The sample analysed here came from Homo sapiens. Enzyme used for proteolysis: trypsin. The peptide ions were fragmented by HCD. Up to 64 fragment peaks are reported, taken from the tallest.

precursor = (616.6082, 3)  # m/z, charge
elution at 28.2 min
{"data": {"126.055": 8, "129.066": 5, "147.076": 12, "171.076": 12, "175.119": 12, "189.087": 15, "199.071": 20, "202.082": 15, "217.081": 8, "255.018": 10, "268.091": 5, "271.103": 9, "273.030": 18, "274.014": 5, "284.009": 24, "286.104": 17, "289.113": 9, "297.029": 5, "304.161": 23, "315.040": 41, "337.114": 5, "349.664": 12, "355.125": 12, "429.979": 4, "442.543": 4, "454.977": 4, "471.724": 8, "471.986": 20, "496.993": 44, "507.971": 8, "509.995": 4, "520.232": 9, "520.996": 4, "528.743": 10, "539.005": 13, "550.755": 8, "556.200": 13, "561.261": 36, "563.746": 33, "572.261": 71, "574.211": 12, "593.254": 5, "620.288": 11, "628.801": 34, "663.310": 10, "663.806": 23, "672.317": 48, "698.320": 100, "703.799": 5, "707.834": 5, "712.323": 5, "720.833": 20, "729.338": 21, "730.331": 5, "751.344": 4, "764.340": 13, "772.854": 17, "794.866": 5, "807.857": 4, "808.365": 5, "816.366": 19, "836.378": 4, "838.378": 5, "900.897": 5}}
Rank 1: ESSSNSLSN(+0.98)SRHGAEER, probability 0.90; else ESSSNSLSNSR(+0.98)HGAEER, probability 0.05
Too few site-determining ions to place the modification firmly.
Molecular formula: C70H114N26O33 | Theoretical neutral mass: 1846.8042 Da | Mass error: -0.8 ppm | Explained intensity: 63% | Bond coverage: 11 of 16 | Protein match: Putative RNA-binding protein 15B (RBM15B, Q8NDT2) | Species: Homo sapiens | Order not fixed by the main ion series: E1-S2, N9-R11, G13-E15
Fragment ions (top candidate): 175.119 y1 | 304.161 y2 | 561.261 y5 | 698.320 y6 | 349.664 y6++ | 528.743 y9++ | 572.261 y10++ | 628.801 y11++ | 672.317 y12++ | 729.338 y13++ | 772.854 y14++ | 816.366 y15++ | 217.081 b2 | 520.232 y9-NH3++ | 563.746 y10-NH3++ | 620.288 y11-NH3++ | 663.310 y12-H2O++ | 663.806 y12-NH3++ | 764.340 y14-NH3++ | 807.857 y15-NH3++ | 199.071 b2-H2O | 286.104 b3-H2O | 574.211 b6-H2O | 189.087 a2 | 129.066 GA internal | 202.082 SN internal | 271.103 SSN-H2O internal | 289.113 SSN internal | 808.365 y15-NH3++ M+1